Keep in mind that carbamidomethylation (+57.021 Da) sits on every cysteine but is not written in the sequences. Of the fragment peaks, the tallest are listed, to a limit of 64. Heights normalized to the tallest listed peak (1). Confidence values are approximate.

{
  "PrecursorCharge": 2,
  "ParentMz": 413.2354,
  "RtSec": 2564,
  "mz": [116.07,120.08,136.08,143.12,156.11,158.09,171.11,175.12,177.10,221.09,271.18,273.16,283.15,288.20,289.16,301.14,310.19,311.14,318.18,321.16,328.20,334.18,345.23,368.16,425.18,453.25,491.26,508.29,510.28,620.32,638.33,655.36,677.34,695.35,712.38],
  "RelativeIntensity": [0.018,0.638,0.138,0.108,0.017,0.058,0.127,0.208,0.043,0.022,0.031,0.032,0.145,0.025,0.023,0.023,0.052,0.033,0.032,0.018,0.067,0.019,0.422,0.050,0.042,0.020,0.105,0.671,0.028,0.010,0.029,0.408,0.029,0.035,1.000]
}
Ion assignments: 175.12: y1; 288.20: y2; 345.23: y3; 508.29: y4; 655.36: y5; 712.38: y6; 171.11: b2; 318.18: b3; 158.09: y1-17; 271.18: y2-17; 328.20: y3-17; 491.26: y4-17; 638.33: y5-17; 695.35: y6-17; 143.12: a2; 221.09: int(YG); 283.15: int(FY-28); 311.14: int(FY); 334.18: int(YGI); 368.16: int(GFY); 425.18: int(GFYG); 120.08: F immonium; 136.08: Y immonium
Interpretation: LGFYGIR
Match confidence: 0.99
Theoretical neutral mass: 824.4545 Da
Precursor mass error: +2.1 ppm
Backbone bonds with an ion: 6 of 6
Source protein: Opioid growth factor receptor (OGFR, Q9NZT2)
Position in protein: 175-181
Species: Homo sapiens
Neutral mass: 824.456 Da

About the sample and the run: Taxon: Homo sapiens. The spectra were recorded with HCD fragmentation.